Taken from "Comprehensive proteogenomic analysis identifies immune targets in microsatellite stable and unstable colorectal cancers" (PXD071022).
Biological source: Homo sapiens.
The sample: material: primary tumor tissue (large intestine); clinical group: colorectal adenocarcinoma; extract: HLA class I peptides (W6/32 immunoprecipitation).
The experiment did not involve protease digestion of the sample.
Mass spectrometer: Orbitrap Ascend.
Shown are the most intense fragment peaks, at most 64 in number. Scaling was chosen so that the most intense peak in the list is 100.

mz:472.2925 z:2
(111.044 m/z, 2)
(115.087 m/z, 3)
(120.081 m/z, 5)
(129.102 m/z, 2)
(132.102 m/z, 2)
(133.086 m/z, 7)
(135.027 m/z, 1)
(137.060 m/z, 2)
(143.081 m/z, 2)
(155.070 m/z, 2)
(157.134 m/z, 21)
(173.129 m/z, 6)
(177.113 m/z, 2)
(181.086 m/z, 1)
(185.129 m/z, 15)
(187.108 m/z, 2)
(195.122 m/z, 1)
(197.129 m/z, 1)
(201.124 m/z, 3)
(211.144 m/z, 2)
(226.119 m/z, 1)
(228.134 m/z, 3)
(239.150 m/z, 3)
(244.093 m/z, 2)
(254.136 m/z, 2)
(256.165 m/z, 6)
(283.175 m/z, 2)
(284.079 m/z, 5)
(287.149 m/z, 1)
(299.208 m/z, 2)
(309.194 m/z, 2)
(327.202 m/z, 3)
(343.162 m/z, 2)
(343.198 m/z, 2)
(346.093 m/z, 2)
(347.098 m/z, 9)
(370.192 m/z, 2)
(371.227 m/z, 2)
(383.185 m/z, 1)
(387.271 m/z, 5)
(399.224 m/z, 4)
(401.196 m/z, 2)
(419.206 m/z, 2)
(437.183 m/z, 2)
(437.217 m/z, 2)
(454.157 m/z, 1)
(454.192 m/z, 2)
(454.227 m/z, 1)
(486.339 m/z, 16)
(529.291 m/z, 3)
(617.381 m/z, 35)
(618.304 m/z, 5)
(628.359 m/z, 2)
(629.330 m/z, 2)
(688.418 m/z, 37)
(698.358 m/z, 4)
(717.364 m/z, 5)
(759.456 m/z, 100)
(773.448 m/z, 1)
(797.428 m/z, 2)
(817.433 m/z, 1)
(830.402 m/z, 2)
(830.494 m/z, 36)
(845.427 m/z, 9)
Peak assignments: internal AA-CO 115.087, y(1) 132.102, internal AA 143.081, a(2) 157.134, b(2) 185.129, b(3) 256.165, a(4) 299.208, y(5) 2+ 309.194, b(4) 327.202, y(3) 387.271, y(4) 486.339, y(5) 617.381, y(6) 688.418, y(7) 759.456, y(8) 830.494
Suggested sequence: LAAAMVRVL 99%
Molecular formula: C42H78N12O10S | Error: +2.1 ppm | Matched intensity: 68% | Cleavages seen: 7 of 8 | Protein match: RAS protein activator like-3 (RASAL3, Q86YV0) | Position in protein: 462-470 | Taxon: Homo sapiens | Neutral mass: 942.570 Da